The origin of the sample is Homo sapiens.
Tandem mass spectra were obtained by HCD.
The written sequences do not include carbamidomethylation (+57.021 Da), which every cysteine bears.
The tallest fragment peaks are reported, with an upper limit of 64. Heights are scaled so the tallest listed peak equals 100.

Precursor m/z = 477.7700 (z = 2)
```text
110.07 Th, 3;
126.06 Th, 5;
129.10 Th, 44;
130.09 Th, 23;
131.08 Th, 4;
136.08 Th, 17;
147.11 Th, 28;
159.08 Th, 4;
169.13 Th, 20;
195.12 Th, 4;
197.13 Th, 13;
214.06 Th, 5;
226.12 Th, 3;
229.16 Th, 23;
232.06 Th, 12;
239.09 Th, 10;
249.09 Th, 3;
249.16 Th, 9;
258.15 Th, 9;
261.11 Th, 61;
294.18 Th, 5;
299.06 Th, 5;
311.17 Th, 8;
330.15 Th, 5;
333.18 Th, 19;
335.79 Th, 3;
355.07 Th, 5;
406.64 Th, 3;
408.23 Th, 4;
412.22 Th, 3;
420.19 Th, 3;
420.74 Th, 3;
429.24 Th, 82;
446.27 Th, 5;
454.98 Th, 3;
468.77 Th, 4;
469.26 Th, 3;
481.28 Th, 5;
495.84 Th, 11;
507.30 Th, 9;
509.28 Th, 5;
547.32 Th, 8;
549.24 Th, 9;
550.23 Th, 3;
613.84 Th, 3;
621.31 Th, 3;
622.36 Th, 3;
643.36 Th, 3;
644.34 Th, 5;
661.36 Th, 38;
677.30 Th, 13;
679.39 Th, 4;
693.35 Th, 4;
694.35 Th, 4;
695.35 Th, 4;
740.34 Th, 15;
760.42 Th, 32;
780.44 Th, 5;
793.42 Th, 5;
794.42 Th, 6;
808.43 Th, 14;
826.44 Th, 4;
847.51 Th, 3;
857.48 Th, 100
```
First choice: PPVNTIGEK
Est. probability: 99%
Modified residues: none; Chemical formula: C42H71N11O14; Mass error: +7.6 ppm; From protein: FK506-binding protein-like (FKBPL, Q9UIM3); Protein positions: 4-12
Peak labels: {"y1-H2O": 129.10, "y1-NH3": 130.09, "y1": 147.11, "PV-CO internal": 169.13, "b2": 195.12, "PV internal": 197.13, "y2-H2O": 258.15, "b3": 294.18, "PVN internal": 311.17, "y3": 333.18, "b4": 408.23, "PVNT internal": 412.22, "y8-NH3^2+": 420.74, "y8^2+": 429.24, "y4": 446.27, "parent-H2O^2+": 468.77, "parent-NH3^2+": 469.26, "a5": 481.28, "b5": 509.28, "y5": 547.32, "b6": 622.36, "y6-NH3": 644.34, "y6": 661.36, "b7": 679.39, "y7": 760.42, "a8": 780.44, "b8": 808.43, "y8": 857.48}